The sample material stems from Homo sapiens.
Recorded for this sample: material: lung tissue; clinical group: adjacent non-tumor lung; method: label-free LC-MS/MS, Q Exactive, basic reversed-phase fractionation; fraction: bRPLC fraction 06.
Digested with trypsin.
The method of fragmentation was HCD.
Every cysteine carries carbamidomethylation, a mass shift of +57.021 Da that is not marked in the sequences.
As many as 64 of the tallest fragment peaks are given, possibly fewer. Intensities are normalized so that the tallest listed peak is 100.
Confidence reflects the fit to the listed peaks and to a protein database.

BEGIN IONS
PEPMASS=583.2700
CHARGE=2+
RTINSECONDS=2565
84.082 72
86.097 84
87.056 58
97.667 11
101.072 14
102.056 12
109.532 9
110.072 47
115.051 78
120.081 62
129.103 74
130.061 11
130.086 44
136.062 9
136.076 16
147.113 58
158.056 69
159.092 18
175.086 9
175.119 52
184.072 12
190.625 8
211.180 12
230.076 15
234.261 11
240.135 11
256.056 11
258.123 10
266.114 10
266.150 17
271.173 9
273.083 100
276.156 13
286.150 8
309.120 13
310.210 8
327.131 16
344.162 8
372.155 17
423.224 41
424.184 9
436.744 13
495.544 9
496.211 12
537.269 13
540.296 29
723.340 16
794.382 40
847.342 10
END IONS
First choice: (+43.01)-NDVAWNFEK
Estimated confidence: 0.99
Modifications: carbamylation on the N-terminus
Calculated monoisotopic mass: 1164.5200 Da
Protein: Glutathione peroxidase 1 (GPX1, P07203)
Precursor neutral mass: 1164.525 Da
Fragment matches: 84.082: imm(K-NH3); 87.056: imm(N); 102.056: imm(E); 120.081: imm(F); 129.103: y1-H2O; 130.061: a1; 130.086: y1-NH3; 147.113: y1; 158.056: b1; 159.092: imm(W); 256.056: b2-NH3; 273.083: b2; 276.156: y2; 372.155: b3; 423.224: y3; 537.269: y4; 723.340: y5; 794.382: y6